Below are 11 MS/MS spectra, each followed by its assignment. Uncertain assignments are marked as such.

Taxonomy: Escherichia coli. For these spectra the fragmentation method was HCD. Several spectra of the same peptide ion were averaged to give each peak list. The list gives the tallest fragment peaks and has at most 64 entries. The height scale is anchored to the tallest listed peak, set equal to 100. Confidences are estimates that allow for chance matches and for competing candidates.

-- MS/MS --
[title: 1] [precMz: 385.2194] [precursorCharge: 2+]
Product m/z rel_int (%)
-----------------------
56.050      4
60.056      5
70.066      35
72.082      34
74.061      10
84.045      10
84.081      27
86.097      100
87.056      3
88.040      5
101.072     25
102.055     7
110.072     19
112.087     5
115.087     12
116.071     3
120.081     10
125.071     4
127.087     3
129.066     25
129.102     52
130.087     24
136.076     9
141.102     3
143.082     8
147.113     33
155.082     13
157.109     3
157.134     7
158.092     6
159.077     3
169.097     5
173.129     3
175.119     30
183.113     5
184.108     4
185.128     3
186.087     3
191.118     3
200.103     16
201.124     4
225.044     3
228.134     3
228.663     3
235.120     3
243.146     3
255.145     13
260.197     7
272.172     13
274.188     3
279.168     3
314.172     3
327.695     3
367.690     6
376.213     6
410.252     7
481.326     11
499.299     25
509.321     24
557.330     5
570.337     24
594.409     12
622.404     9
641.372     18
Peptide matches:
1. GAAAINPR	0.90
2. GAAALNPR	0.10
Fragment assignments under the best match:
- y1 +R, 175.119
- y2 +P, 272.172
- y4 +IN, 499.299
- y5 +A, 570.337
- y6 +A, 641.372
- b2 +GA, 129.066
- b3 +A, 200.103
- y1-18, 157.109
- y1-17, 158.092
- y2-17, 255.145
- a2, 101.072
- precursor-18^2, 376.213
- internal AA-28, 115.087
- internal AA, 143.082
- internal AI-28, 157.134
- internal AI, 185.128
- internal IN, 228.134
- P immonium, 70.066
- L/I immonium, 86.097
- N immonium, 87.056
- R-17 immonium, 112.087

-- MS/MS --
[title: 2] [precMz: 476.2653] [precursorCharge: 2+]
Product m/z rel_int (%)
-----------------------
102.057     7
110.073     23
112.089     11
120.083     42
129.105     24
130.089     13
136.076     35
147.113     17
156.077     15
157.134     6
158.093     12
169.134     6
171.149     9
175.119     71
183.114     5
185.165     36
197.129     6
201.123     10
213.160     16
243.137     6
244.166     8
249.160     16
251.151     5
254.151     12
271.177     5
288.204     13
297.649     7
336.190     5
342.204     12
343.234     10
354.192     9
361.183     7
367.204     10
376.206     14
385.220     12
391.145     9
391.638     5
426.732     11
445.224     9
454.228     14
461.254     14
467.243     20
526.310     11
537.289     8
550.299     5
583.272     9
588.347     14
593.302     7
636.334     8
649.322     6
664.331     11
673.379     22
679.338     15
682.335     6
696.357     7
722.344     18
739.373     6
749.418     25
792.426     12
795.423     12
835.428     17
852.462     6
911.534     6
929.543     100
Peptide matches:
1. VLEVSNLR + a sodium ion in place of a proton (+21.982 Da) (site open)	0.99
Taxon: Escherichia coli
Fragment assignments:
- y1 +R, 175.119
- y2 +L, 288.204
- y5 +VSN, 588.347
- y6 +E[+21.9819], 739.373
- y7 +L, 852.462
- y7^2, 426.732
- b2 +VL, 213.160
- b6, 664.331
- y1-17, 158.093
- y2-17, 271.177
- y3-17, 385.220
- y6-17, 722.344
- y6-18^2, 361.183
- y7-17, 835.428
- a2, 185.165
- a3, 336.190
- a6, 636.334
- R-17 immonium, 112.089

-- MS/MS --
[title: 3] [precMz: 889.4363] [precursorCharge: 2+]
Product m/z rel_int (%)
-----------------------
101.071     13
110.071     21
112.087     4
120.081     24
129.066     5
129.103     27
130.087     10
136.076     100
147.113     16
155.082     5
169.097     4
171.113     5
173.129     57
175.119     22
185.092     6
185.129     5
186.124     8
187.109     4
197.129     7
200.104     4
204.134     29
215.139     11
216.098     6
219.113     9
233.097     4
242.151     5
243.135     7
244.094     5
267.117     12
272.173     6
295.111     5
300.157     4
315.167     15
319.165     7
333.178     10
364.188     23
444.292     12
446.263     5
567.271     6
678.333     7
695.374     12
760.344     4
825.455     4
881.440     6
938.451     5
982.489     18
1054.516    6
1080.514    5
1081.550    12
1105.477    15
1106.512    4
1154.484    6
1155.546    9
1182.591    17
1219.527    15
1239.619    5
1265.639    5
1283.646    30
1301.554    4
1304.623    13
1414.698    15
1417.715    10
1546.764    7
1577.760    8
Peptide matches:
1. SLYMTTVTADNILEGK with a sodium ion in place of a proton (+21.982 Da); the site is not settled	0.99
Taxon: Escherichia coli
Fragment assignments:
- y1 +K, 147.113
- y2 +G, 204.134
- y3 +E, 333.178
- y4 +L, 446.263
- y8, 881.440
- y9 +T, 982.489
- y10 +V, 1081.550
- y11 +T, 1182.591
- y12 +T, 1283.646
- y13 +M, 1414.698
- y14 +Y, 1577.760
- b3 +SLY, 364.188
- b10, 1105.477
- b11 +N, 1219.527
- y1-18, 129.103
- y1-17, 130.087
- y2-18, 186.124
- y2-17, 187.109
- y3-18, 315.167
- y12-18, 1265.639
- a2, 173.129
- internal LE-28, 215.139
- internal MT, 233.097
- internal LE, 243.135
- internal YM-28, 267.117
- internal YM, 295.111
- internal LEG, 300.157
- Y immonium, 136.076

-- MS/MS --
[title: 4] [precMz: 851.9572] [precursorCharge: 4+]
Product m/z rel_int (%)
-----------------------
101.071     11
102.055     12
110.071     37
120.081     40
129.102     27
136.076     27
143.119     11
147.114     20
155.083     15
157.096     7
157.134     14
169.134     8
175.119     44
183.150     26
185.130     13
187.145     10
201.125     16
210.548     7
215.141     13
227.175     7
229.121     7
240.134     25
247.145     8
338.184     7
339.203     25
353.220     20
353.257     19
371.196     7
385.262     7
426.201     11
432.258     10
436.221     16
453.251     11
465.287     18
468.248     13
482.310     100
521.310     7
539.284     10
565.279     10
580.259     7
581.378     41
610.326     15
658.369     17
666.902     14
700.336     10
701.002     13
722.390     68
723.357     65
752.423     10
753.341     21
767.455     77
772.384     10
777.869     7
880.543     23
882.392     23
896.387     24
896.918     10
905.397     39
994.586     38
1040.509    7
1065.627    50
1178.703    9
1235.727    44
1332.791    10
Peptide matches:
1. PGMTM[+15.9949]DKIIEELDNTVRLPGLANLWVPPIR	0.45
2. PGM[+15.9949]TMDKIIEELDNTVRLPGLANLWVPPIR	0.40
Taxon: Escherichia coli
Fragment assignments under the best match:
- y1 +R, 175.119
- y3 +PI, 385.262
- y4 +P, 482.310
- y5 +V, 581.378
- y6 +W, 767.455
- y7 +L, 880.543
- y8 +N, 994.586
- y9 +A, 1065.627
- y10 +L, 1178.703
- y11 +G, 1235.727
- y12 +P, 1332.791
- y12^2, 666.902
- b2 +PG, 155.083
- y4-17, 465.287
- y7-17^2, 432.258
- y12-17^2, 658.369
- internal PGLA, 339.203
- internal PGLAN, 453.251
- E immonium, 102.055

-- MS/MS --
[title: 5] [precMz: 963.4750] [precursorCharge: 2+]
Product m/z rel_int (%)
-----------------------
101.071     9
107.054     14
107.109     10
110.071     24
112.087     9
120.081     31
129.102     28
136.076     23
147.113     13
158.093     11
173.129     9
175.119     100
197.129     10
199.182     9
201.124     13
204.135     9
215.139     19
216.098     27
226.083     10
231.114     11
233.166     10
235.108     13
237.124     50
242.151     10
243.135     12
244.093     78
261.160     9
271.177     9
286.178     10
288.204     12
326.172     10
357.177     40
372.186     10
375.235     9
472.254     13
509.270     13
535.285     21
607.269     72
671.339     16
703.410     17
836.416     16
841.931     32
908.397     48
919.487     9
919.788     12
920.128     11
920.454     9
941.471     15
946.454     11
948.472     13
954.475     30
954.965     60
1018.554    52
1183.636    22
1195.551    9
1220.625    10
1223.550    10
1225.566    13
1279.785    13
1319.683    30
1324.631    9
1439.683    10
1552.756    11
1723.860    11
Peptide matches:
1. NELLDVSDVSETINSIR, carrying a sodium ion in place of a proton (+21.982 Da) at an undetermined site	0.99
Taxon: Escherichia coli
Fragment assignments:
- y1 +R, 175.119
- y2 +I, 288.204
- y3 +S, 375.235
- y6 +TIN, 703.410
- y8 +SE, 919.487
- y9 +V, 1018.554
- y11 +SD, 1220.625
- y12 +V, 1319.683
- y15^2 +LLD[+21.9819], 841.931
- b2 +NE, 244.093
- b3 +L, 357.177
- b5 +LD[+21.9819], 607.269
- b8 +VSD, 908.397
- b11 +VSE, 1223.550
- y1-17, 158.093
- y2-17, 271.177
- y4-17, 472.254
- y14-17, 1552.756
- b2-18, 226.083
- a2, 216.098
- a11, 1195.551
- precursor-18^2, 954.475
- precursor-17^2, 954.965
- internal SI-28, 173.129
- internal TI-18, 197.129
- internal SI, 201.124
- internal TI, 215.139
- internal EL, 243.135
- R-17 immonium, 112.087

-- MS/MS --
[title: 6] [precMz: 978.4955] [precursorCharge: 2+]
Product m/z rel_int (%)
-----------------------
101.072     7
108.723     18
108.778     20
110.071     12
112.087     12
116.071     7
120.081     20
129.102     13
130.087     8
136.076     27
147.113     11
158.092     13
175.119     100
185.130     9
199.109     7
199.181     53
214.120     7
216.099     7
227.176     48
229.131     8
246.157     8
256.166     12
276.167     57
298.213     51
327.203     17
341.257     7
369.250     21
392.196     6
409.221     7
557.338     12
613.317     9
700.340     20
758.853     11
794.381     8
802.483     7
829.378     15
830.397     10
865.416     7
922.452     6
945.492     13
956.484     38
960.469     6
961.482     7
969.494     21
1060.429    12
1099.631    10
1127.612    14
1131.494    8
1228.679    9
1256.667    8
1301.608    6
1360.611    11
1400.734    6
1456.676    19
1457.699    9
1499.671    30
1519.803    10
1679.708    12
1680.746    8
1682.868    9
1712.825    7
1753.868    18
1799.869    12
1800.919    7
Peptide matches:
1. LIAAAPTAVAPEESGFYAR and a sodium ion in place of a proton (+21.982 Da), position not fixed by the fragments	0.99
Taxon: Escherichia coli
Fragment assignments:
- y1 +R, 175.119
- y2 +A, 246.157
- y3 +Y, 409.221
- y5 +GF, 613.317
- y6 +S, 700.340
- y7 +E, 829.378
- y14^2, 758.853
- y15^2 +A, 794.381
- y17^2 +AA, 865.416
- b2 +LI, 227.176
- b3 +A, 298.213
- b4 +A, 369.250
- b12, 1127.612
- b13 +E, 1256.667
- b15 +SG, 1400.734
- y1-17, 158.092
- y2-17, 229.131
- y3-17, 392.196
- y9-17, 1060.429
- y10-17, 1131.494
- y12-17, 1301.608
- y14-17, 1499.671
- y17-17, 1712.825
- a2, 199.181
- a4, 341.257
- a12, 1099.631
- precursor-18^2, 969.494
- internal IA, 185.130
- internal PT, 199.109
- internal AAA, 214.120
- internal IAA, 256.166
- internal IAAA, 327.203
- R-17 immonium, 112.087
- F immonium, 120.081
- Y immonium, 136.076

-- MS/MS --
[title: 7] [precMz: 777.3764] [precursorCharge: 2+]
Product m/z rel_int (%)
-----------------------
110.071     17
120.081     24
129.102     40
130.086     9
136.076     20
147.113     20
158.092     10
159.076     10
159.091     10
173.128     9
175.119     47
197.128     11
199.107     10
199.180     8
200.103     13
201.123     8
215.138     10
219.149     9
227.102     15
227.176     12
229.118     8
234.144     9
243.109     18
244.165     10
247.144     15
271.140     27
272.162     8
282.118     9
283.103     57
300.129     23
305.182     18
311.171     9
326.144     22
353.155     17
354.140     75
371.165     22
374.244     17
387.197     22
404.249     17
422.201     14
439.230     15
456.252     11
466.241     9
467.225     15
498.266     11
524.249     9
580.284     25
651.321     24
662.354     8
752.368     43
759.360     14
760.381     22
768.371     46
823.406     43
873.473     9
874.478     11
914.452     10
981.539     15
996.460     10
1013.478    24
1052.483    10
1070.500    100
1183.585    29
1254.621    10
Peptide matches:
1. QGNALGW[+3.9949]ATAGGSGFR	0.99
Taxon: Escherichia coli
Fragment assignments:
- y1 +R, 175.119
- y4 +SGF, 466.241
- y6 +GG, 580.284
- y7 +A, 651.321
- y8 +T, 752.368
- y9 +A, 823.406
- y10 +W[+3.9949], 1013.478
- y11 +G, 1070.500
- y12 +L, 1183.585
- y13 +A, 1254.621
- b3 +QGN, 300.129
- b4 +A, 371.165
- y10-17, 996.460
- y11-18, 1052.483
- b3-18, 282.118
- b3-17, 283.103
- b4-18, 353.155
- b4-17, 354.140
- b5-17, 467.225
- b6-17, 524.249
- a2, 158.092
- precursor-18^2, 768.371
- internal GNA, 243.109
- F immonium, 120.081
- W immonium, 159.091

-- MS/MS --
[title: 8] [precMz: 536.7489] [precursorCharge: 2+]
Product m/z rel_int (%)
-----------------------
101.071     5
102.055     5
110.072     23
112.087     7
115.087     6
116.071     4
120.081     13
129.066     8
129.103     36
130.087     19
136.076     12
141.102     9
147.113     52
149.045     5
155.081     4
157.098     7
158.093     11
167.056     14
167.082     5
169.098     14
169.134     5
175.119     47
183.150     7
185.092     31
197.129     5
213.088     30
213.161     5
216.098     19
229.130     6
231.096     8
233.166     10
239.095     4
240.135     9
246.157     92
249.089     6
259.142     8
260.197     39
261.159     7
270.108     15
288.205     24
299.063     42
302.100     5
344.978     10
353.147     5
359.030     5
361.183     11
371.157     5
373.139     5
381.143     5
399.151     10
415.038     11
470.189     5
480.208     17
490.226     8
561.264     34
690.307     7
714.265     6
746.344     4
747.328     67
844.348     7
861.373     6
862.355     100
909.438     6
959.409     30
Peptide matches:
1. IPDGQ[+0.9840]AEDAR	0.99
Taxon: Escherichia coli
Fragment assignments:
- y1 +R, 175.119
- y2 +A, 246.157
- y3 +D, 361.183
- y4 +E, 490.226
- y5 +A, 561.264
- y6 +Q[+0.9840], 690.307
- y7 +G, 747.328
- y8 +D, 862.355
- y9 +P, 959.409
- y9^2, 480.208
- y1-17, 158.093
- y2-17, 229.130
- y8-18, 844.348
- a2, 183.150
- internal PD-28, 185.092
- internal PD, 213.088
- internal PDG, 270.108
- internal DGQ[+0.9840], 302.100
- internal DGQ[+0.9840]A, 373.139
- internal PDGQ[+0.9840], 399.151
- internal PDGQ[+0.9840]A, 470.189
- E immonium, 102.055
- R-17 immonium, 112.087

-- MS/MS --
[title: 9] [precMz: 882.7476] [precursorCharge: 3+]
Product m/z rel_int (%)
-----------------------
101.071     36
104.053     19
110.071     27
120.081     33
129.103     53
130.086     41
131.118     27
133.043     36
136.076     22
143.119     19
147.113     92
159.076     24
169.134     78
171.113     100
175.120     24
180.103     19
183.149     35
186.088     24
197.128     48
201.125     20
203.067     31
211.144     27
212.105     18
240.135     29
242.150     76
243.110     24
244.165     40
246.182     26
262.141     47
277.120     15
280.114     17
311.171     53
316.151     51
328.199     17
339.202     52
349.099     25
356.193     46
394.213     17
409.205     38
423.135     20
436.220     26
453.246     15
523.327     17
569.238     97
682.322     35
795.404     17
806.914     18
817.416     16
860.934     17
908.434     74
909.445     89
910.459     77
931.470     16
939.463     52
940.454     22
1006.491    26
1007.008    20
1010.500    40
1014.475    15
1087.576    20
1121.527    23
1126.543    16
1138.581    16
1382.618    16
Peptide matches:
1. SDLMGEQTILCGM[+15.9949]LQAGSLLC[+57.0215]FDK	0.60
2. SDLM[+15.9949]GEQTILCGMLQAGSLLC[+57.0215]FDK	0.30
Taxon: Escherichia coli
Fragment assignments under the best match:
- y1 +K, 147.113
- y2 +D, 262.141
- y3 +F, 409.205
- y4 +C[+57.0215], 569.238
- y5 +L, 682.322
- y6 +L, 795.404
- y8 +GS, 939.463
- y9 +A, 1010.500
- b2 +SD, 203.067
- b3 +L, 316.151
- y1-18, 129.103
- y1-17, 130.086
- y10-17, 1121.527
- internal C[+57.0215]FD, 423.135
- Q immonium, 101.071
- M immonium, 104.053
- F immonium, 120.081
- C(cam) immonium, 133.043
- y8 M+1, 940.454

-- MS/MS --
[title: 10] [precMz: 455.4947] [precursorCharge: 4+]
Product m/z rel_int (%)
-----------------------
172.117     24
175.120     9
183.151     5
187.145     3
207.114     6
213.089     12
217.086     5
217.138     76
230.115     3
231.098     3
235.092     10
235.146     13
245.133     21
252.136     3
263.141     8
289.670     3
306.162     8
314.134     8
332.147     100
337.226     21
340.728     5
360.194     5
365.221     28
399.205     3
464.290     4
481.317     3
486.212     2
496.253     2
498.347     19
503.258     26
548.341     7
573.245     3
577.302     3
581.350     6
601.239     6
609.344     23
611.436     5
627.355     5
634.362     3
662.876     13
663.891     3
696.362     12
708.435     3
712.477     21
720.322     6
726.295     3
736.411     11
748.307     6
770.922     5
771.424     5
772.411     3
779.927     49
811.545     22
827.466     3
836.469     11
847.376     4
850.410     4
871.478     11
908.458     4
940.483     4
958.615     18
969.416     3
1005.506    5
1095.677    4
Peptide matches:
1. M[+15.9949]LSFGGDHFVTLPLLR	0.99
Taxon: Escherichia coli
Fragment assignments:
- y1 +R, 175.120
- y4 +PLL, 498.347
- y6 +TL, 712.477
- y7 +V, 811.545
- y8 +F, 958.615
- y9 +H, 1095.677
- y9^2, 548.341
- y11^2 +GD, 634.362
- y12^2 +G, 662.876
- y13^2 +F, 736.411
- y14^2 +S, 779.927
- y15^2 +L, 836.469
- y4-17, 481.317
- y14-18^2, 770.922
- y15-18^2, 827.466
- y14-18^2 M+1, 771.424

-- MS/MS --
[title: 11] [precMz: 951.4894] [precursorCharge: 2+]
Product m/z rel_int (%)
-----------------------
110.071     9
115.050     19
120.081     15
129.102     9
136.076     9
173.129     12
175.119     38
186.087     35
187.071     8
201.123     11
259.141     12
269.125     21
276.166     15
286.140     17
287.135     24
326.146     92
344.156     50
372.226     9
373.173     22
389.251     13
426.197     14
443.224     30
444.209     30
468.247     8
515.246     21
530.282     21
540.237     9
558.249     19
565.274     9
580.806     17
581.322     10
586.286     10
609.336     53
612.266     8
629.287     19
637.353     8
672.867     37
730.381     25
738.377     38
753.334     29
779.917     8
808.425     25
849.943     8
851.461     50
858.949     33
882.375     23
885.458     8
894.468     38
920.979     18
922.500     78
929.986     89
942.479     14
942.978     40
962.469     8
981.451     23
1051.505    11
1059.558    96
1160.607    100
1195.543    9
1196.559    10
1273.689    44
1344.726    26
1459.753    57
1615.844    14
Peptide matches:
1. [+43.0058]-AATGVDALTHAIEGYITR	0.99
Taxon: Escherichia coli
Fragment assignments:
- y1 +R, 175.119
- y2 +T, 276.166
- y3 +I, 389.251
- y5 +GY, 609.336
- y6 +E, 738.377
- y7 +I, 851.461
- y8 +A, 922.500
- y9 +H, 1059.558
- y9^2, 530.282
- y10 +T, 1160.607
- y10^2, 580.806
- y11 +L, 1273.689
- y11^2, 637.353
- y12 +A, 1344.726
- y12^2, 672.867
- y13 +D, 1459.753
- y13^2, 730.381
- y14^2 +V, 779.917
- y15 +G, 1615.844
- y15^2, 808.425
- y16^2 +T, 858.949
- y17^2 +A, 894.468
- b1 +[+43.0058]-A, 115.050
- b2 +A, 186.087
- b3 +T, 287.135
- b4 +G, 344.156
- b5 +V, 443.224
- b6 +D, 558.249
- b7 +A, 629.287
- y3-17, 372.226
- y16-18^2, 849.943
- y17-18^2, 885.458
- b3-18, 269.125
- b4-18, 326.146
- b6-18, 540.237
- b10-18, 962.469
- a3, 259.141
- precursor-18^2, 942.479
- precursor-17^2, 942.978
- internal DA, 187.071
- internal VDA, 286.140
- internal TGVD, 373.173
- H immonium, 110.071
- Y immonium, 136.076